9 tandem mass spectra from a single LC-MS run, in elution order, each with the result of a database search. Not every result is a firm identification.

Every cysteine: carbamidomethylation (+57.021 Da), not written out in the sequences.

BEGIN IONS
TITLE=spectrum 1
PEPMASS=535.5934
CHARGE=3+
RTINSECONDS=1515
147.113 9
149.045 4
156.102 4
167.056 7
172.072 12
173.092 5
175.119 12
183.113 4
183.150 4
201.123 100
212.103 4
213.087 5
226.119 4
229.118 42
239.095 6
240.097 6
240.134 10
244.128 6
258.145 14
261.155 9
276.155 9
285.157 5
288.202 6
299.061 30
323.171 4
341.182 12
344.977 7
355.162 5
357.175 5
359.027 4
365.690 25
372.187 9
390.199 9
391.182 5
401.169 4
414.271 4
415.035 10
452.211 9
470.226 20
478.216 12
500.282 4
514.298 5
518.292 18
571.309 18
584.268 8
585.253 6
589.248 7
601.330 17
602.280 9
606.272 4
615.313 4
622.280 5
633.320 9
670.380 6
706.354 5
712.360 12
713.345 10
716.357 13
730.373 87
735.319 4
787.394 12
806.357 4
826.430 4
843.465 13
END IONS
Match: DIKVDVEAEQSDEK 99%
Assigned peaks:
mz,ion
147.113,y1
201.123,a2
229.118,b2
258.145,y2-H2O
276.155,y2
391.182,y3
478.216,y4
571.309,b5
589.248,y5-NH3
606.272,y5
670.380,b6
735.319,y6
806.357,y7

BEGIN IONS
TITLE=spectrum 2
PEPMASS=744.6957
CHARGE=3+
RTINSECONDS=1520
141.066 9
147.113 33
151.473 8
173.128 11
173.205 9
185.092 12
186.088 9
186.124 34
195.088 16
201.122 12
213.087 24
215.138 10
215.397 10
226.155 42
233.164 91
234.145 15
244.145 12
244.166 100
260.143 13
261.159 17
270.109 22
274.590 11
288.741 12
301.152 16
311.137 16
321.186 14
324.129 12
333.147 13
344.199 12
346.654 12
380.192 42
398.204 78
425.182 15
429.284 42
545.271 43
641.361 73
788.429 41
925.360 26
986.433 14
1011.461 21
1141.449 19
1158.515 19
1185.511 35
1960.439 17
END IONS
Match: FITADHGNAEEMKFPDGKPK 90%
Assigned peaks:
mz,ion
147.113,y1
185.092,PD-CO internal
186.088,NA internal
186.124,GK internal
195.088,HG internal
213.087,PD internal
215.138,IT internal
226.155,y2-H2O
233.164,a2
244.166,y2
260.143,MK internal
261.159,b2
270.109,PDG internal
301.152,DGK internal
321.186,y6(2+)
324.129,ADH internal
344.199,b3-H2O
398.204,PDGK internal
429.284,y4
641.361,y6
788.429,y7
986.433,b18-NH3(2+)
1185.511,b11

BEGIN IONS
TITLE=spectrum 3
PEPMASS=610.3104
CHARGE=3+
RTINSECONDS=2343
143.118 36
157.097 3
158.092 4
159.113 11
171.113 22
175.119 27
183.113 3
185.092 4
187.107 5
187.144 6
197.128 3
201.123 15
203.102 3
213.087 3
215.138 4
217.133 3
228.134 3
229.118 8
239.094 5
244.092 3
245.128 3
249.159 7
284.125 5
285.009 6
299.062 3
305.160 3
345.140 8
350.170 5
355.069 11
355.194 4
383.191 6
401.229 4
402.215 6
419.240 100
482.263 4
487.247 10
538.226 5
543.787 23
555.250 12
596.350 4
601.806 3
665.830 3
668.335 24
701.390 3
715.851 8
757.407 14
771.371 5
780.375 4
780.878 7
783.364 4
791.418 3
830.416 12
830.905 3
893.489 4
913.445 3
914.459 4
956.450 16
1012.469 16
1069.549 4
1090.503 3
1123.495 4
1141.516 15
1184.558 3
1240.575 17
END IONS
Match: AVVETQDLPGREDPFR 90%
Assigned peaks:
mz,ion
143.118,a2
158.092,y1-NH3
171.113,b2
175.119,y1
185.092,DP-CO internal
201.123,VE-CO internal
213.087,DP internal
217.133,PF-CO internal
229.118,VE internal
244.092,QD internal
245.128,PF internal
305.160,y2-NH3
345.140,TQD internal
383.191,DLPG internal
401.229,y3-H2O
402.215,y3-NH3
419.240,y3
482.263,b5-H2O
487.247,y8(2+)
543.787,y9(2+)
555.250,PGRED internal
715.851,y12(2+)
771.371,y13-H2O(2+)
780.375,y13(2+)
780.878,y13(2+) 13C
956.450,y8-NH3
1069.549,y9-NH3
1184.558,y10-NH3

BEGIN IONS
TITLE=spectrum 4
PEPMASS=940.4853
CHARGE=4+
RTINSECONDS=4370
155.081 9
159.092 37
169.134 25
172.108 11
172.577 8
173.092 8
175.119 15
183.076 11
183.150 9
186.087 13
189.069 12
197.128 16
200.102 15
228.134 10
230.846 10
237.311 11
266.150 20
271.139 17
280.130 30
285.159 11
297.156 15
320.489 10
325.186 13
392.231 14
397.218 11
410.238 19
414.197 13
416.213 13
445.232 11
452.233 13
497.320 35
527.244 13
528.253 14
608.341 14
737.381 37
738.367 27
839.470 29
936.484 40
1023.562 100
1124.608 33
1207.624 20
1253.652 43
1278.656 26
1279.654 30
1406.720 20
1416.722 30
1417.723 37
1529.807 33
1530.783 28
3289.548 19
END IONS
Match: QAPLPVSDQPPAWSAQAAVSNILYETPSPSSAPPKR as its M+1 isotope 80% or QAPLPVSDQPPAWSAQAAVSN[Deamidated]ILYETPSPSSAPPKR 5%
Either deamidation, or the instrument picked a heavier isotope.
Assigned peaks (best match):
mz,ion
159.092,imm. W
169.134,PV-CO internal
172.108,a2
175.119,y1
183.076,b2-NH3
197.128,PV internal
200.102,b2
228.134,NI internal
266.150,PPA internal
271.139,AQA internal
280.130,b3-NH3
297.156,b3
392.231,b4-H2O
410.238,b4
452.233,PPAW internal
497.320,y4
527.244,PVSDQ internal
839.470,y8
936.484,b9
1023.562,y10
1124.608,y11
1253.652,y12
1416.722,y13
1417.723,y13 13C
1529.807,y14

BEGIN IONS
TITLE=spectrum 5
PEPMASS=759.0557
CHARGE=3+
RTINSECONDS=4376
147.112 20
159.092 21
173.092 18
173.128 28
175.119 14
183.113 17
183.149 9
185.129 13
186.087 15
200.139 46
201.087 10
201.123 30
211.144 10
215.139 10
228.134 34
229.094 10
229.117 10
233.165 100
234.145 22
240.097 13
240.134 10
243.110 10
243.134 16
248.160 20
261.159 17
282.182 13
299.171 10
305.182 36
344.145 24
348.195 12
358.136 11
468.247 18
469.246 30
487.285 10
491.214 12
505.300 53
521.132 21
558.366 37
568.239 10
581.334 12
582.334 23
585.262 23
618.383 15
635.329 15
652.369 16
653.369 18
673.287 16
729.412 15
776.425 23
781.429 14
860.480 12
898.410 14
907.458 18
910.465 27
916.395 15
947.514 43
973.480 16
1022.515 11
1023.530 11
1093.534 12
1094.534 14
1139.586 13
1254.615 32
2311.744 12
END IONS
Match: NLNNETTELANLSNQIGSLTK as its M+1 isotope 75% or NLNNETTELAN[Deamidated]LSNQIGSLTK 15%
Either deamidation, or the instrument picked a heavier isotope.
Assigned peaks (best match):
mz,ion
147.112,y1
200.139,a2
228.134,b2
248.160,y2
299.171,LAN internal
358.136,NNE internal
487.285,y5-H2O
505.300,y5
568.239,b5-NH3
585.262,b5
618.383,y6
729.412,y7-NH3
860.480,y8
916.395,b8
947.514,y9

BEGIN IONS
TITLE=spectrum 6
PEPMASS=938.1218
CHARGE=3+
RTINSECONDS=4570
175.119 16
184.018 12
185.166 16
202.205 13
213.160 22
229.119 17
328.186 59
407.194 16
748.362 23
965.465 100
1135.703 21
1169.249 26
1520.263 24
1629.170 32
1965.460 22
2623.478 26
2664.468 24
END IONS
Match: LVDLNPDDPECLGLAVLGGN[Deamidated]GDMNRR as its M+1 isotope 55%
Assigned peaks:
mz,ion
175.119,y1
185.166,a2
213.160,b2
229.119,DL internal
328.186,b3
965.465,y18(2+)

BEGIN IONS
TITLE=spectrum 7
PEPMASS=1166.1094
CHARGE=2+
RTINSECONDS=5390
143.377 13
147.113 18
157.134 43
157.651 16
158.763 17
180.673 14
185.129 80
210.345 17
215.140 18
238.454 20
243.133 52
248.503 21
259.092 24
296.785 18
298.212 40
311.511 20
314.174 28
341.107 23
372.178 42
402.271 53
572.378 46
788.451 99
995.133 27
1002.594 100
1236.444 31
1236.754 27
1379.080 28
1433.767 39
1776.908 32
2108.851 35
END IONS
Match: LAIEEGN[Deamidated]GISNMVTISEGLAAIK 90%
Assigned peaks:
mz,ion
147.113,y1
157.134,a2
185.129,b2
215.140,TI internal
243.133,IE internal
259.092,EE internal
298.212,b3
372.178,IEE internal
402.271,y4
572.378,y6
788.451,y8
1433.767,y14

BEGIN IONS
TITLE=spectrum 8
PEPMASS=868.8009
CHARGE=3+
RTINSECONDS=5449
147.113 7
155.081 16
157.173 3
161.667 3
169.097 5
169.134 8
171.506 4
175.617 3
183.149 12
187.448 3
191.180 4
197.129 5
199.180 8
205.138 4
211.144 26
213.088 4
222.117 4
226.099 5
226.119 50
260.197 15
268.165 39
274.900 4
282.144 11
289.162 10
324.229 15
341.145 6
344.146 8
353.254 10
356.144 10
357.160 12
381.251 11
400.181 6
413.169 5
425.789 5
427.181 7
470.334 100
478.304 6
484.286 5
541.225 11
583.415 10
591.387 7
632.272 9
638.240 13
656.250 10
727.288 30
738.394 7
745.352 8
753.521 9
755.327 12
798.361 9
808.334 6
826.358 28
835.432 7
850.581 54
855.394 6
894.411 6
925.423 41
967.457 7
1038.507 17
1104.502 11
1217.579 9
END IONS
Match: APEEGGADVVIIDDPQM[Oxidation]PGLIPLIK as its M+1 isotope 90%
Assigned peaks:
mz,ion
147.113,y1
155.081,PG internal
169.097,b2
183.149,IP-CO internal
211.144,IP internal
213.088,DP internal
226.119,PQ internal
260.197,y2
268.165,PGL internal
324.229,LIP internal
341.145,DPQ internal
344.146,IDD internal
356.144,PEE internal
381.251,PGLI internal
413.169,PEEG internal
425.789,y8(2+)
427.181,b4
470.334,y4
478.304,PGLIP internal
541.225,b6
583.415,y5
591.387,PGLIPL internal
727.288,b8
753.521,y7
798.361,a9
826.358,b9
850.581,y8
925.423,b10
1038.507,b11

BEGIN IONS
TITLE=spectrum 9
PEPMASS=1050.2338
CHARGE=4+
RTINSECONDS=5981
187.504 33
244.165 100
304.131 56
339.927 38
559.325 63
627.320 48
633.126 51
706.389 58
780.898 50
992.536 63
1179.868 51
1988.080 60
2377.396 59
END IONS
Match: YGTIPDEGTWNLSQDAALVYYCDNETVEGVEFPAFPK as its M+2 isotope 55%
Assigned peaks:
mz,ion
244.165,y2
304.131,b3-H2O
559.325,y5
706.389,y6

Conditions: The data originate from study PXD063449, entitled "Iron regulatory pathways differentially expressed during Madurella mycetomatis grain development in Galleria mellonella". The sample originates from Madurella mycetomatis. Recorded for this sample: strain: MM55; material: mycelia; treatment: iron limitation; time: 7 days; medium: iron-deplete yeast nitrogen base with glucose and glutamine, pH 6.5; extract: SDS lysate, FASP tryptic digest. Digestion: trypsin. Instrument: Q Exactive (fragmentation by HCD).